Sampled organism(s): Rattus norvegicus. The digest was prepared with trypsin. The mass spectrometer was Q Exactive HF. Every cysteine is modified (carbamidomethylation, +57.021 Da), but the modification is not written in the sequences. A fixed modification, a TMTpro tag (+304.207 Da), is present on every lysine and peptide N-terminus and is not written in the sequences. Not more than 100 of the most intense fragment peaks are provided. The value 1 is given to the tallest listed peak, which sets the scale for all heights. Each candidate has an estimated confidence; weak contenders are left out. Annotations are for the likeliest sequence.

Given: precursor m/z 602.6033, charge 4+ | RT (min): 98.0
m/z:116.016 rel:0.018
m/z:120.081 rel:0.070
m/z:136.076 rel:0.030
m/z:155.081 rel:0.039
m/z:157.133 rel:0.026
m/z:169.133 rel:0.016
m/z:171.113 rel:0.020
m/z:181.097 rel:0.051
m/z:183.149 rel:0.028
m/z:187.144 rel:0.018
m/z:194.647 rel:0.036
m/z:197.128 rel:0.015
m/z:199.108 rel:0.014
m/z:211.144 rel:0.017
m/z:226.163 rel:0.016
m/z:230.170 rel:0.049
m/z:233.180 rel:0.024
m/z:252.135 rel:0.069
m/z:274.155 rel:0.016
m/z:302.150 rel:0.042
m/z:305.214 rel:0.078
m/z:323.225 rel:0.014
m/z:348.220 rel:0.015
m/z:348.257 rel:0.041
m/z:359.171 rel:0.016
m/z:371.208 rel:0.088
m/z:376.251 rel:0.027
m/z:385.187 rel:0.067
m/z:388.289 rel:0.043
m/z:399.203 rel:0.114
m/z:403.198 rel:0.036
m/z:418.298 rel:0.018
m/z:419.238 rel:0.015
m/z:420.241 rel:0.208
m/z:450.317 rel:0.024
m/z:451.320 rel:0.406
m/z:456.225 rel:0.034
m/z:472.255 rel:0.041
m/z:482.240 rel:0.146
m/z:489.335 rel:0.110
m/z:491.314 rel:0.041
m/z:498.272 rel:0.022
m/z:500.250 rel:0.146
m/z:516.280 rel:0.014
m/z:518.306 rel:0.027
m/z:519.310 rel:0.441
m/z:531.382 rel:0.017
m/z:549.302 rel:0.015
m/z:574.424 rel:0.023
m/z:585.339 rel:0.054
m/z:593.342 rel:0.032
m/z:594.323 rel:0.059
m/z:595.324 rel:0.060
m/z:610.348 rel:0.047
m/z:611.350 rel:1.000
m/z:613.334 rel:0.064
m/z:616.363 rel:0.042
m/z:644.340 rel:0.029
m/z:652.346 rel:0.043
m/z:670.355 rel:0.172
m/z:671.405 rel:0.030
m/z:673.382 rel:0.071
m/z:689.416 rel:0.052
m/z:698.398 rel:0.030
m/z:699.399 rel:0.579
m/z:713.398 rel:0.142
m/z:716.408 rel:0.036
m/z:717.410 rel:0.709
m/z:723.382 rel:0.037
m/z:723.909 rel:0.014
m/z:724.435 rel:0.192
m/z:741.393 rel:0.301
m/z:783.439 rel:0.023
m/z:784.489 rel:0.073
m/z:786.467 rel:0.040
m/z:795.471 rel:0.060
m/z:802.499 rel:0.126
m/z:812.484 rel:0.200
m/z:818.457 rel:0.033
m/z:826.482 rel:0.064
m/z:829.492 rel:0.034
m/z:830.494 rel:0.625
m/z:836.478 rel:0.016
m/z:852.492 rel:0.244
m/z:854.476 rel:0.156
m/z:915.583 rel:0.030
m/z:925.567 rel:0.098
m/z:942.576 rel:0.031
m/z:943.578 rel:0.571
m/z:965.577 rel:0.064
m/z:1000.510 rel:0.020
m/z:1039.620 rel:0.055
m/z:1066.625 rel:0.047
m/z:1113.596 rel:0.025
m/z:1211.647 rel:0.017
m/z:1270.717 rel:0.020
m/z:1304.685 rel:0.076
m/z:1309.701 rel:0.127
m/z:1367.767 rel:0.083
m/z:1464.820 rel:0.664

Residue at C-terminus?
The residue is lysine (K).

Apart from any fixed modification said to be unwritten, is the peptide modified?
Modifications to report: none.

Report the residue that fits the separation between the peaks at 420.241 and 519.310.
The observed gap, 99.069, agrees with the residue mass of valine (V), 99.068.

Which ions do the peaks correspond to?
451.320 y1
226.163 y1++
611.350 y2
724.435 y3
795.471 y4
852.492 y5
965.577 y6
1066.625 y7
1270.717 y9
1367.767 y10
1464.820 y11
420.241 b1
519.310 b2
616.363 b3
717.410 b4
830.494 b5
943.578 b6
593.342 y2-H2O
594.323 y2-NH3
723.909 y11-H2O++
699.399 b4-H2O
812.484 b5-H2O
925.567 b6-H2O
491.314 a2
689.416 a4
802.499 a5
915.583 a6
155.081 internal PG
169.133 internal VP-CO
171.113 internal IG
181.097 internal PT-H2O
183.149 internal LP-CO
197.128 internal VP
199.108 internal PT
211.144 internal LP
252.135 internal PPG
302.150 internal PGF
399.203 internal PPGF
403.198 internal PGFT
500.250 internal PPGFT
516.280 internal PGFTI
613.334 internal PPGFTI
120.081 imm F
305.214 tag ion

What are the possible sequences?
DVPTILPPGFTIGAICK (0.99)

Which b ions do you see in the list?
b1, b2, b3, b4, b5 and b6.

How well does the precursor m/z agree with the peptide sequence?
Error 0.0 ppm vs. calculated m/z 602.6033.

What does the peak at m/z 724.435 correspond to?
That's y3 at m/z 724.435, in other words the last 3 residues (ICK), charge 1+.